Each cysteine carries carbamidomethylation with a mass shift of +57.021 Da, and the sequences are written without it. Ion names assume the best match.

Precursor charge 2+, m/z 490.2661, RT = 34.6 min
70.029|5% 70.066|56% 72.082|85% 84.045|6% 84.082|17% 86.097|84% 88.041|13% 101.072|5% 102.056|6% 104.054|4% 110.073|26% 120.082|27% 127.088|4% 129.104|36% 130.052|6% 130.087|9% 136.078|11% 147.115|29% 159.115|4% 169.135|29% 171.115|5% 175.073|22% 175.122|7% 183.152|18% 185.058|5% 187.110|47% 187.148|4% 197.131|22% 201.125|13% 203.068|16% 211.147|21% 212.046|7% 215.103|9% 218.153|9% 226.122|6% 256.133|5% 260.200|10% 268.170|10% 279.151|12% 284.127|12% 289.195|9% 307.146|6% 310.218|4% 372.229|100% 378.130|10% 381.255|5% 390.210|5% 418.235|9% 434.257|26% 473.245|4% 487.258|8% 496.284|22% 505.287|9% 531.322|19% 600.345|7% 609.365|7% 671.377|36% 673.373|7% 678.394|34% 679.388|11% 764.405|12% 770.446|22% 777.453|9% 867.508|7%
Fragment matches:
- 147.115: y1 +K
- 218.153: y2 +A
- 289.195: y3 +A
- 418.235: y4 +E
- 531.322: y5 +L
- 678.394: y6 +F
- 777.453: y7 +V
- 203.068: b2 +DS
- 129.104: y1-H2O
- 130.087: y1-NH3
- 201.125: y2-NH3
- 185.058: b2-H2O
- 284.127: b3-H2O
- 88.041: a1
- 175.073: a2
- 390.210: internal FLE
- 72.082: imm(V)
- 84.045: imm(E-H2O)
- 84.082: imm(K-NH3)
- 86.097: imm(L/I)
- 102.056: imm(E)
- 120.082: imm(F)
Best hit: DSVFLEAAK
Match confidence: 99%
Precursor mass error: +15.7 ppm
Bonds covered: 7 of 8
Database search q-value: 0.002
Protein match: NAD-dependent malic enzyme, mitochondrial (ME2, P23368)
Residues: 488-496
Organism: Homo sapiens
Measured neutral mass: 978.518 Da

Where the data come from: Material from Homo sapiens was analysed. Experimental condition: strain: HK-2; material: cells; treatment: sodium oxalate. Proteins were subjected to digestion with trypsin. Note that the data were acquired on Q Exactive with HCD fragmentation.